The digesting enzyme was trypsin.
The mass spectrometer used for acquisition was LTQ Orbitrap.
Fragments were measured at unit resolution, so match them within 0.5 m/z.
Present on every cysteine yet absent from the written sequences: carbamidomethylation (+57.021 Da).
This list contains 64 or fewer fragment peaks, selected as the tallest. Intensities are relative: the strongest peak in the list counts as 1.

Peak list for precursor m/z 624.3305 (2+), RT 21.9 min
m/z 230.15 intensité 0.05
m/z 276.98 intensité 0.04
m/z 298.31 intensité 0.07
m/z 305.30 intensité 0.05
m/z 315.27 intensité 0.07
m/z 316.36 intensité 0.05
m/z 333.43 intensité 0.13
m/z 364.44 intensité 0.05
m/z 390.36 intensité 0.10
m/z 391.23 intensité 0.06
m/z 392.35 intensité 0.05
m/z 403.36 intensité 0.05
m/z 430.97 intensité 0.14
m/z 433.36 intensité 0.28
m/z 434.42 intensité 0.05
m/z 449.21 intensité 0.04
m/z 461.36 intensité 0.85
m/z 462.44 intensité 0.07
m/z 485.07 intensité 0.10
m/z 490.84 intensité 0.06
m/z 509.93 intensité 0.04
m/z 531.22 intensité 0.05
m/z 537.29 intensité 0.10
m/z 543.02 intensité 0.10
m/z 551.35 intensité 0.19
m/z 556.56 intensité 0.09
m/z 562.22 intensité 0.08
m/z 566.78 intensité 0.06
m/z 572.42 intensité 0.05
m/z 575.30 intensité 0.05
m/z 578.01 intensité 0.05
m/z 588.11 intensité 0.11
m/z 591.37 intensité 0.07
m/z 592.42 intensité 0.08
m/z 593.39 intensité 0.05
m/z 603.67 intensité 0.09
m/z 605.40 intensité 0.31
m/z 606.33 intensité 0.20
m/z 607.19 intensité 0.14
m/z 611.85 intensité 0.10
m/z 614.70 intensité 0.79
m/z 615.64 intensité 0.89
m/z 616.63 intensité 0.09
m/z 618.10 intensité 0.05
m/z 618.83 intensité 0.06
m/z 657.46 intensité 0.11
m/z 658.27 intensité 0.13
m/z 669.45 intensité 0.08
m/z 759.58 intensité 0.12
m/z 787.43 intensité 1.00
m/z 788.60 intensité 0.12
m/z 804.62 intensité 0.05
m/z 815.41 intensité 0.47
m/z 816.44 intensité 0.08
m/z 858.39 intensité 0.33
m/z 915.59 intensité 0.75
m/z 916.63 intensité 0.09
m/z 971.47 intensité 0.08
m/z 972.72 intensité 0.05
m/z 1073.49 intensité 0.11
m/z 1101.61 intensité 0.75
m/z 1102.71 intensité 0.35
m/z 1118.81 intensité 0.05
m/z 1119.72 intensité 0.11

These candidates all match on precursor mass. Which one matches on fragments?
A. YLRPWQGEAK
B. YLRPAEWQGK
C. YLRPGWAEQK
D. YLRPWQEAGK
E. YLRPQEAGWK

YLRPQEAGWK, candidate E. Matches among the b and y ions: 7 for A, 8 for B, 7 for C, 7 for D and 14 for E.

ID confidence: firm
Labelled peaks: y2 at 333.43, y3 at 390.36, y4 at 461.36, y7 at 815.41, y8 at 971.47, y9^2 at 543.02, b3 at 433.36, b6 at 787.43, b7 at 858.39, b8 at 915.59, b9 at 1101.61, b9^2 at 551.35, y2-H2O at 315.27, y5-H2O at 572.42, parent-H2O^2 at 615.64, b3 iso1 at 434.42, y4 iso1 at 462.44, b6 iso1 at 788.60, y7 iso1 at 816.44, b8 iso1 at 916.63, b9 iso1 at 1102.71